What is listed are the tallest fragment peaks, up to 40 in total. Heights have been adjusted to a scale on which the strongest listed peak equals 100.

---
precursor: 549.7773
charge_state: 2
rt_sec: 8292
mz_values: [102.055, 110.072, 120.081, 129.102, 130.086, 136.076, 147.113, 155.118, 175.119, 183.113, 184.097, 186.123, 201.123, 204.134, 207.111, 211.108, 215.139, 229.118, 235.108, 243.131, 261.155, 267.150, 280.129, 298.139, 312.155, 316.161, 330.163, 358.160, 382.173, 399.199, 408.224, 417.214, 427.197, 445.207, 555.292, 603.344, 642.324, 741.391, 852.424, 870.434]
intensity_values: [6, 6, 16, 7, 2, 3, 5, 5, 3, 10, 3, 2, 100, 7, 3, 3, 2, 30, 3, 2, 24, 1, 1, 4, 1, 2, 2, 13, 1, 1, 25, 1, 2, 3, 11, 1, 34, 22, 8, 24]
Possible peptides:
* DLEVSFFGGK, 99%
PTMs: none
Chemical formula: C51H75N11O16
Calculated mass: 1097.5393 Da
Mass error: +0.7 ppm
Bonds covered: 8 of 9
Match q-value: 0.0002
Order not shown by the fragments: D1-L2
Ion assignments: {"147.113": "y1+", "204.134": "y2+", "261.155": "y3+", "408.224": "y4+", "555.292": "y5+", "642.324": "y6+", "741.391": "y7+", "870.434": "y8+", "229.118": "b2+", "358.160": "b3+", "129.102": "y1-H2O+", "130.086": "y1-NH3+", "186.123": "y2-H2O+", "852.424": "y8-H2O+", "211.108": "b2-H2O+", "201.123": "a2+", "330.163": "a3+", "207.111": "internal SF-CO", "215.139": "internal LE-CO", "235.108": "internal SF", "243.131": "internal LE", "382.173": "internal SFF", "102.055": "imm(E)", "120.081": "imm(F)"}

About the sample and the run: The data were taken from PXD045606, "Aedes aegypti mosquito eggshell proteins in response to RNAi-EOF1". The sample was taken from Aedes aegypti aegypti. Aedes aegypti females were injected with dsRNA against eggshell organizing factor 1 (EOF1) or a firefly luciferase control, then blood fed. Eggshells from mature follicles were isolated and their proteins compared by proteomics to find proteins changed by EOF1 knockdown. Sample details: material: eggshell from mature ovarian follicles; extract: 6 M guanidine hydrochloride extraction, gel band; time: 4 days after blood meal. Cleaved with trypsin. Note that the instrument was Q Exactive Plus.